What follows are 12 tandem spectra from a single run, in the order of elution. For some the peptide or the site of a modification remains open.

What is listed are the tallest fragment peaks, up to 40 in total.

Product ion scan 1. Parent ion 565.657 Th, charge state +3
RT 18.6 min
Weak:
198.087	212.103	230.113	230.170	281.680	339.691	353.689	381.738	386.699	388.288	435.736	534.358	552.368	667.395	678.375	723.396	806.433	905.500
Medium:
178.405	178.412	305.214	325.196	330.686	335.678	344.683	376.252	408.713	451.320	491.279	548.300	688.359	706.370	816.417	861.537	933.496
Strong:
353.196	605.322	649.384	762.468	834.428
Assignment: no reliable match
Observed mass: 1693.949 Da

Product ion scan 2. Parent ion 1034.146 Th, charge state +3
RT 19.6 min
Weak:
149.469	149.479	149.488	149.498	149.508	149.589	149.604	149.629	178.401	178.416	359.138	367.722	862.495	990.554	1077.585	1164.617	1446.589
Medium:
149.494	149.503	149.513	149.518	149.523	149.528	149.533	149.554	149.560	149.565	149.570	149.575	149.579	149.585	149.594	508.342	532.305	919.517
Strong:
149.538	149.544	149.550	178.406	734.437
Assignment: unassigned
Observed mass: 3099.416 Da

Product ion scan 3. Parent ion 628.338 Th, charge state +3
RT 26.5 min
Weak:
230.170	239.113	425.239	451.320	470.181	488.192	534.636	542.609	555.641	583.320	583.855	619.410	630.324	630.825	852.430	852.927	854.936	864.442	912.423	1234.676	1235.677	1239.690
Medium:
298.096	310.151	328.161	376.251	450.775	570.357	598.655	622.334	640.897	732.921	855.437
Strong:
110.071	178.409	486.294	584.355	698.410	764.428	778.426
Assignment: no peptide assigned
Observed mass: 1881.992 Da

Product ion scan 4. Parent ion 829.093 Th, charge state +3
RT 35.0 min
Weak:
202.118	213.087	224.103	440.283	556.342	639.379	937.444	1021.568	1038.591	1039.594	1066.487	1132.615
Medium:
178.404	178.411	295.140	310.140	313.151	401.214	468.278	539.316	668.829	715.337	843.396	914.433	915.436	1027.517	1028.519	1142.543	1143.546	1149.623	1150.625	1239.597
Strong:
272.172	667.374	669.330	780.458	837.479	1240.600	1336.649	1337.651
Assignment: unassigned
Observed mass: 2484.257 Da

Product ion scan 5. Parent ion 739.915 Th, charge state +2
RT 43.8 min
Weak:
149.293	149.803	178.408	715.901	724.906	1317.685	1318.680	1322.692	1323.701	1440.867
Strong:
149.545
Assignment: unassigned
Observed mass: 1477.815 Da

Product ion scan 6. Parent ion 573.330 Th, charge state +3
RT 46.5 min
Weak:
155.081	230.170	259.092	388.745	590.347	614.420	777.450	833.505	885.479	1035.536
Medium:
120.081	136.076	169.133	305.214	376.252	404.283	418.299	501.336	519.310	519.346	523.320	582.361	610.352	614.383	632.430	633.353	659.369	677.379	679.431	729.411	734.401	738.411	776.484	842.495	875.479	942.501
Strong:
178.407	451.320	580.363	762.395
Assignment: unknown
Observed mass: 1716.968 Da

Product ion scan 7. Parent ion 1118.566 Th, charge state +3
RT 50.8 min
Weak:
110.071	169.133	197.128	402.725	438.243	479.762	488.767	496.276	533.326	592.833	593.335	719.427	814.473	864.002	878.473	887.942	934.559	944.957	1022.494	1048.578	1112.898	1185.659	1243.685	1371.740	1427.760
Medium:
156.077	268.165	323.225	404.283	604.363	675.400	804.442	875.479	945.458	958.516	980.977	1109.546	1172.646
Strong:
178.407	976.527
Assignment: no peptide assigned
Observed mass: 3352.676 Da

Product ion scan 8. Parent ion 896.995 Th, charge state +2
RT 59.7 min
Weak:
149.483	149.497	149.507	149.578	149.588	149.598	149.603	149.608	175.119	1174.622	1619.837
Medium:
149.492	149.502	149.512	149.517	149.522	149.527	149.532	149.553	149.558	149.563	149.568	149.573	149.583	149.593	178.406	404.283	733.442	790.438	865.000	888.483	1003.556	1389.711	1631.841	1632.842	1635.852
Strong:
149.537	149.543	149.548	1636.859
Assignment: no peptide assigned
Observed mass: 1791.975 Da

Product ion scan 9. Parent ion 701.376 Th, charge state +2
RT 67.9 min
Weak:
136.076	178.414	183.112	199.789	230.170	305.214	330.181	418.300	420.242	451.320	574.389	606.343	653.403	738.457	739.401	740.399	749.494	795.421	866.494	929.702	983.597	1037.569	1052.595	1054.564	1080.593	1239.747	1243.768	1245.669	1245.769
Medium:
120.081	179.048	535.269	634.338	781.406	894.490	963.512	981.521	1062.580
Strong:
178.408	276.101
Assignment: none found
Observed mass: 1400.737 Da

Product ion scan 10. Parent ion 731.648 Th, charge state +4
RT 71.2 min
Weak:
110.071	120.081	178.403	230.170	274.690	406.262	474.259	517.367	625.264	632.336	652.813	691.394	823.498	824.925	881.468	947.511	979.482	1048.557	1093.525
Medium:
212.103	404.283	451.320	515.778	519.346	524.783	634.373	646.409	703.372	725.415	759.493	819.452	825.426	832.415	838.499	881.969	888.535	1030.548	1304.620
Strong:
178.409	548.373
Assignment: unidentified
Observed mass: 2922.563 Da

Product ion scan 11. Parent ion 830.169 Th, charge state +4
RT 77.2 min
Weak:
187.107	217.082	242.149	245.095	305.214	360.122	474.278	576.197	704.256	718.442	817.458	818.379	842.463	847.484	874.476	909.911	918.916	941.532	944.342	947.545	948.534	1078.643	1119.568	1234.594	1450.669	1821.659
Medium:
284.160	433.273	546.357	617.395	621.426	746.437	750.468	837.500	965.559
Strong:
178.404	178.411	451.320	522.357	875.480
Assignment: no peptide assigned
Observed mass: 3316.647 Da
Some peaks fit a peptide that may have been co-isolated: [+304.2071]-QLAEEPM[+15.9949]DTDQGNSMLSAIQSEVAK[+304.2071], 4+, precursor 829.92. Ions: y1 451.320, y2 522.357, b2 546.357, b3 617.395, y3 621.426, b4 746.437, y4 750.468, y5 837.500, b5 875.480, y6 965.559, y7 1078.643, b7 1119.568, b8 1234.594, b10 1450.669

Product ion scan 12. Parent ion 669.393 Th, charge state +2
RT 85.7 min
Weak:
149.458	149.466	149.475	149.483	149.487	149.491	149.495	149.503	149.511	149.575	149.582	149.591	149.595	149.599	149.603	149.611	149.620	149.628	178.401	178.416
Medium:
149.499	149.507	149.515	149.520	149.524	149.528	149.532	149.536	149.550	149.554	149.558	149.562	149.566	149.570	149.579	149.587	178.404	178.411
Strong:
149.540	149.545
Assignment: no reliable match
Observed mass: 1336.771 Da

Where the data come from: The sample was prepared from Homo sapiens. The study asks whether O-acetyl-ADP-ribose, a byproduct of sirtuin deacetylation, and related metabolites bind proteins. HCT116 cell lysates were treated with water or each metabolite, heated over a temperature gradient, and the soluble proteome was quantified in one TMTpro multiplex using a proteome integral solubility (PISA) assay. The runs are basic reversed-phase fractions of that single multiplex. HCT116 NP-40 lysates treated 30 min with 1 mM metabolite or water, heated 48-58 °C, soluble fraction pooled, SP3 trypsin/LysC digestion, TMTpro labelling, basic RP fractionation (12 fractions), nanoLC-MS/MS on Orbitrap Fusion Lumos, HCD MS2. Sample details: strain: HCT116; material: cell lysate; extract: soluble fraction after 48-58 °C heat gradient; multiplexed treatments: water control, O-acetyl-ADP-ribose, ADP-ribose, nicotinamide, NAD, AMP (1 mM each). enzyme=trypsin. MS instrument: Orbitrap Fusion Lumos | fragmentation: HCD.